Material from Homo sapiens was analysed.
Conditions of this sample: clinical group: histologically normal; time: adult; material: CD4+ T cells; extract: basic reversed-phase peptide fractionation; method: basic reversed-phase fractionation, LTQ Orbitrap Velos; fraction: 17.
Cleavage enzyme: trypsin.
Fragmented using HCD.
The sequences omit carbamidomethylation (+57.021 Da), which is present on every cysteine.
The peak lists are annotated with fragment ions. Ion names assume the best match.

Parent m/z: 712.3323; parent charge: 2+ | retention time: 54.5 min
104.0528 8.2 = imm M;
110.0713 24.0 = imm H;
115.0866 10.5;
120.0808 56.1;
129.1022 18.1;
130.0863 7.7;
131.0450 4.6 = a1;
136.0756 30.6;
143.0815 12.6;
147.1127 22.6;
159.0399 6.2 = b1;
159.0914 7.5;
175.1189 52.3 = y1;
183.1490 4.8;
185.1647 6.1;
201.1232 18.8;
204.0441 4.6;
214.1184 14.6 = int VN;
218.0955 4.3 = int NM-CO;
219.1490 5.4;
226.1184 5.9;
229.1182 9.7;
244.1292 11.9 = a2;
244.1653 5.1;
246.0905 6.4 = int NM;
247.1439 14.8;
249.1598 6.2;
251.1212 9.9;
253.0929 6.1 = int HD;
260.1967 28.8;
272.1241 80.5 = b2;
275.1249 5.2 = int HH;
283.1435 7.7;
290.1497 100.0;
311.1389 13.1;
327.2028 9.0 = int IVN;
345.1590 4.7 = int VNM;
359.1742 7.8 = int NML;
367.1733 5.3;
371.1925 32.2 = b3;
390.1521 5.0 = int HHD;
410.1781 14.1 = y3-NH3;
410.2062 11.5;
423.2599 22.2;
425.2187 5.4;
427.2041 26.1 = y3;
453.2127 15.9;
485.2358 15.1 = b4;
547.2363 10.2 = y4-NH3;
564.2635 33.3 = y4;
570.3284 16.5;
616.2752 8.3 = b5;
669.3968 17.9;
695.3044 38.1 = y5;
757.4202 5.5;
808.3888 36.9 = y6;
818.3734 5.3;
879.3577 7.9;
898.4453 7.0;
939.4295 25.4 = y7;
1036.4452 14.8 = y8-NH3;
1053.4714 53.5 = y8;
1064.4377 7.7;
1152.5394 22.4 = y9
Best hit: [Carbamyl]-DIVNMLMHHDR (confident, 99%)
Modifications: carbamylation on the N-terminus; Chemical formula: C58H94N20O18S2; Calculated monoisotopic mass: 1422.6496 Da; Share of listed intensity explained: 52%